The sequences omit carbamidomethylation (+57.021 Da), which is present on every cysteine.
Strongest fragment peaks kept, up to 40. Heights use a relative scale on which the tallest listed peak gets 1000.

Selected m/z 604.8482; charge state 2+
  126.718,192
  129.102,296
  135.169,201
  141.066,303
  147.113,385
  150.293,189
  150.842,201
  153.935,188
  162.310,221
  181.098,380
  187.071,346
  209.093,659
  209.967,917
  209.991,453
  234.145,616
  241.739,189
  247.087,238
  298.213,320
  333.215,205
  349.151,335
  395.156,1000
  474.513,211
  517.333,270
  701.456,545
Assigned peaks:
147.113  y1 +K
234.145  y2 +S
333.215  y3 +V
517.333  y5 +LA
701.456  y7 +AL
209.093  b2 +(-17.03)-QP
395.156  b4 +AD
129.102  y1-18
181.098  a2
187.071  int. AD
298.213  int. IAL
Possible sequences:
* (-17.03)-QPADIALLAVSK | 99%
Molecular formula: C55H93N13O17 | Calculated mass: 1207.6812 Da | Intensity explained: 57% | Backbone bonds with an ion: 7 of 11 | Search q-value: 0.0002 | Protein match: Pyridoxal phosphate homeostasis protein (H16_A3105, Q0K741) | Organism: Cupriavidus necator | Order not fixed by the main ion series: Q1-P2, A3-D4, A6-L7, L8-A9

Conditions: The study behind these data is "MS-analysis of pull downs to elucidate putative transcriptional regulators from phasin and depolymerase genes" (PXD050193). Sample species: Cupriavidus necator H16. Conditions of this sample: strain: Re2058/pCB113 (derived from H16); material: promoter pull-down eluate from crude protein extract; medium: mineral salts medium with canola oil and urea; treatment: promoter DNA pull-down. Proteins were cut into peptides with trypsin. The instrument was Q Exactive HF. Fragments with a clear isotope pattern were recalculated as singly charged ions.